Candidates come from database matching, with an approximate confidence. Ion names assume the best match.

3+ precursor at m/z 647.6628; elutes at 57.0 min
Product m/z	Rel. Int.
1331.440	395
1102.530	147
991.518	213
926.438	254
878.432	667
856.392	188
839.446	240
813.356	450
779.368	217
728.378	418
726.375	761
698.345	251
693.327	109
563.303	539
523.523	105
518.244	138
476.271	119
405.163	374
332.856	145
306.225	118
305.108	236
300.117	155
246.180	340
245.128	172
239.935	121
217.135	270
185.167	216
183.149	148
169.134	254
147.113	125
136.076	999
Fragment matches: {"136.076": "imm. Y", "726.375": "y6", "563.303": "y5", "728.378": "b6", "246.180": "y2", "217.135": "int. PF-CO", "839.446": "y7", "245.128": "int. PF", "183.149": "a2", "1102.530": "b10", "518.244": "b4", "147.113": "y1", "476.271": "y4"}
Match: IPFC[Carbamidomethyl]PITGSEIYSTEVK - 99%
Modified residues: carbamidomethylation on C4
Theoretical neutral mass: 1939.9601 Da
Precursor error: +3.3 ppm
Bonds covered: 8 of 16
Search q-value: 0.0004
Observed mass: 1939.967 Da
Residues the ladder does not order: I1-C4, P5-I6, T7-E10, T14-E15

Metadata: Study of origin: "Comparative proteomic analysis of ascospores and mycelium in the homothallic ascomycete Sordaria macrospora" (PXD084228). The sample was obtained from Sordaria macrospora. Sample details: genotype: wild type; medium: SWG medium. The protease here was trypsin. Recorded with HCD fragmentation (instrument: Q Exactive HF).